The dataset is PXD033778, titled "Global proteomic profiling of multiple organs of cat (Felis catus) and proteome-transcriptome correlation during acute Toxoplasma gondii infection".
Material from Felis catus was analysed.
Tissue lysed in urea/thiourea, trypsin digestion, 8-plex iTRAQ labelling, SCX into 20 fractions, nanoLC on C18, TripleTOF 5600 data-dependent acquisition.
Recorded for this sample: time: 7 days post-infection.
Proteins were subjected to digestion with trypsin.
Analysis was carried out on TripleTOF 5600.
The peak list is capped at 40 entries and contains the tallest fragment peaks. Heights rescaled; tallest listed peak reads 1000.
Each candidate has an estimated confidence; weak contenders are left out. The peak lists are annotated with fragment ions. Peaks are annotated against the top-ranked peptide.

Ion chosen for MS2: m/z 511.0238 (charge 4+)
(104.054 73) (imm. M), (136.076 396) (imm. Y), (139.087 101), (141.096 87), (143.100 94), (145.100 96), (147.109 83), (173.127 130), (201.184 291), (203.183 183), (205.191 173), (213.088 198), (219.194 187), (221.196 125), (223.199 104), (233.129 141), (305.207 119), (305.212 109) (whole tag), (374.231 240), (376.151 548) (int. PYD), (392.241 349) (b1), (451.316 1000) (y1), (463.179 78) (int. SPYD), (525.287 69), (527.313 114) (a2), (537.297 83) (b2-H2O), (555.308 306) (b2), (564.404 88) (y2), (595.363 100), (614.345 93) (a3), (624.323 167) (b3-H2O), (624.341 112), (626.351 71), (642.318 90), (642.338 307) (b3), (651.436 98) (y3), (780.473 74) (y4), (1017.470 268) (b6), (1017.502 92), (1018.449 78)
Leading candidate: (itraq8)-SYSPYDMLESIK(itraq8) (0.99)
PTMs: an iTRAQ 8-plex tag on the N-terminus and an iTRAQ 8-plex tag on K12
Molecular formula: C78[13C]14H145N19[15N]2O28S
Calculated monoisotopic mass: 2040.0699 Da
Intensity explained: 58%
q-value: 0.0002
Residues the ladder does not order: P4-D6, M7-L8